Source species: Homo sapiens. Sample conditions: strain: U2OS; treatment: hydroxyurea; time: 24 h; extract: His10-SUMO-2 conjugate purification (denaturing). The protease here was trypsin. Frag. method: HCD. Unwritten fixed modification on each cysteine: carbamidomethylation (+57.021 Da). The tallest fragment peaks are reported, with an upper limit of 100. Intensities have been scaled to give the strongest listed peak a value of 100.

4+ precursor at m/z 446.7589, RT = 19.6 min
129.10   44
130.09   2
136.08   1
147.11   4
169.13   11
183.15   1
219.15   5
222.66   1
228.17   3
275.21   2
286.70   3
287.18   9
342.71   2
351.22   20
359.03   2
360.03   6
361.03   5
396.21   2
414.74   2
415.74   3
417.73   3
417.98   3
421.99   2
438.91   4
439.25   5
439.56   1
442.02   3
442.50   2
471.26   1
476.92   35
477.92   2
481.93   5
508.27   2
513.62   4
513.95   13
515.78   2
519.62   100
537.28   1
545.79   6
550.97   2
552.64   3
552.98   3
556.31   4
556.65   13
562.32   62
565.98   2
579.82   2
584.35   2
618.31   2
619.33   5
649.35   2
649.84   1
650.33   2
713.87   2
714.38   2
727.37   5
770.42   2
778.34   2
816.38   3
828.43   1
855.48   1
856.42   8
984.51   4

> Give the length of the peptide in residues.
Peptide length = 14 residues.

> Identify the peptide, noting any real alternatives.
1. VKLERQAEEERIRK - near certain

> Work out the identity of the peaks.
129.10,y1-H2O
130.09,y1-NH3
147.11,y1
228.17,b2
286.70,y4(2+)
342.71,y5-NH3(2+)
351.22,y5(2+)
415.74,y6(2+)
421.99,y13(4+)
438.91,y10(3+)
439.25,y10(3+)+i
442.50,parent-NH3(4+)
471.26,y7-H2O(2+)
481.93,y11(3+)
519.62,y12(3+)
562.32,y13(3+)
579.82,y9(2+)
649.35,y10-NH3(2+)
713.87,y11-NH3(2+)
714.38,y11-NH3(2+)+i
770.42,y12-NH3(2+)